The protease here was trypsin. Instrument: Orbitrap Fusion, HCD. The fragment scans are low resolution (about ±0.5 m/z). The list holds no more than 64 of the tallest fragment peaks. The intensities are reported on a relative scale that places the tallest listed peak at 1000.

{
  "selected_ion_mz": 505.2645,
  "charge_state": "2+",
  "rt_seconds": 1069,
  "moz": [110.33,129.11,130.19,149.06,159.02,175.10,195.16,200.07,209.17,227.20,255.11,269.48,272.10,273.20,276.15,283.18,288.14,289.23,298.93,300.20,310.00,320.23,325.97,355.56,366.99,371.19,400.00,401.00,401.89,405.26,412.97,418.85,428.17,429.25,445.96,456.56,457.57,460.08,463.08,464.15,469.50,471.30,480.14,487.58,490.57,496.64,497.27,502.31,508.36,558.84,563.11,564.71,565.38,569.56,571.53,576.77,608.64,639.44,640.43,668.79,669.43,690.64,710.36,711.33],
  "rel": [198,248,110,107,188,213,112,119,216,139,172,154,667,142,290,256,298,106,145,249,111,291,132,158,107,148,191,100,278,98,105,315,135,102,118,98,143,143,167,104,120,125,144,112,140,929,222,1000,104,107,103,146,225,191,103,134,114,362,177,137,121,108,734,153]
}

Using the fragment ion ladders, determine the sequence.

The precursor ion (m/z 505.2645, charge 2+) has a neutral mass of 1008.514 Da.

y ladder, starting at 19.018 for water plus a proton, read from the C-terminus:
y1 175.10: +156.08 = R
y2 276.15: +101.05 = T
y3 405.26: +129.11 = E
y4 502.31: +97.05 = P
y5 639.44: +137.13 = H
y6 710.36: +70.92 = A
Remainder from the last y ion to MH+: 299.16 = possibly L/I + W (order not shown)

Starting from a proton (1.007), the b series reads from the N-terminus:
b2 300.20: +299.19 = possibly L/I + W (order not shown)
b3 371.19: +70.99 = A
b4 508.36: +137.17 = H

Reading, N- to C-terminus: [299.19 Da]AHPETR (unresolved stretches are given as masses).

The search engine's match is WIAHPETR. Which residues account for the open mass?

WI accounts for the 299.19 gap (calc. 299.163).
Total: 1008.514 Da calculated, 1008.514 Da from the precursor.

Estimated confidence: high, 99%
Annotation: {"y1": 175.10, "a2": 272.10, "y2": 276.15, "b2": 300.20, "b3": 371.19, "y3": 405.26, "precursor-H2O++": 496.64, "y4": 502.31, "b4": 508.36, "y5": 639.44, "y5 isotope": 640.43, "y6": 710.36, "y6 isotope": 711.33}